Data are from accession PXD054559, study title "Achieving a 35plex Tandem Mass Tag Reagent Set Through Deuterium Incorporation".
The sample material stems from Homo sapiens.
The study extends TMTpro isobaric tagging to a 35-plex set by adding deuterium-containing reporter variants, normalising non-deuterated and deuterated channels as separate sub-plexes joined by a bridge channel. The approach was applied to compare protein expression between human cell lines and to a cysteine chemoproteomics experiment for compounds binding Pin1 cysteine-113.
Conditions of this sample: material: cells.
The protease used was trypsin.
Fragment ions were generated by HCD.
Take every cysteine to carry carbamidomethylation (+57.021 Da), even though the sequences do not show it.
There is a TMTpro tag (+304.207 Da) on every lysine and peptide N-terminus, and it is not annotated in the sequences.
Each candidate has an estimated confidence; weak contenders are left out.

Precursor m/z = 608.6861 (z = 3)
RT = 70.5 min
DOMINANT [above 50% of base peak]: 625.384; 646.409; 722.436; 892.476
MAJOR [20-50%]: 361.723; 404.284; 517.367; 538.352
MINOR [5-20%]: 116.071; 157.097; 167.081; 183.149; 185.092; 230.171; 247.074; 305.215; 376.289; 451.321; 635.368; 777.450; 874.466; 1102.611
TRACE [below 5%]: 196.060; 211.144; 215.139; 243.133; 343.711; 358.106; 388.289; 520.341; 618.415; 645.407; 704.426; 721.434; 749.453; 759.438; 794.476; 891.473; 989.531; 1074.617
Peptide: VLEMDPLPSSK
P(correct): 0.99
Precursor error: +0.3 ppm
Matched intensity: 92%
Cleavages seen: 10 of 10
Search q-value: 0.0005
Protein match: Spermatid perinuclear RNA-binding protein (STRBP, Q96SI9)
Residues: 325-335
Protein's organism: Homo sapiens
Precursor neutral mass: 1823.036 Da
Fragment annotation:
int(PS-28)	157.097
int(PS-18)	167.081
int(PL-28)	183.149
int(PS)	185.092
int(PL)	211.144
int(LE-28)	215.139
int(LE)	243.133
int(MD)	247.074
whole tag	305.215
y4^2	361.723
a1	376.289
b1	404.284
y1	451.321
b2	517.367
y2-18	520.341
y2	538.352
a3	618.415
y3	625.384
b3	646.409
y4-18	704.426
y4	722.436
a4	749.453
b4-18	759.438
b4	777.450
b5-18	874.466
b5	892.476
b6	989.531
a7	1074.617
b7	1102.611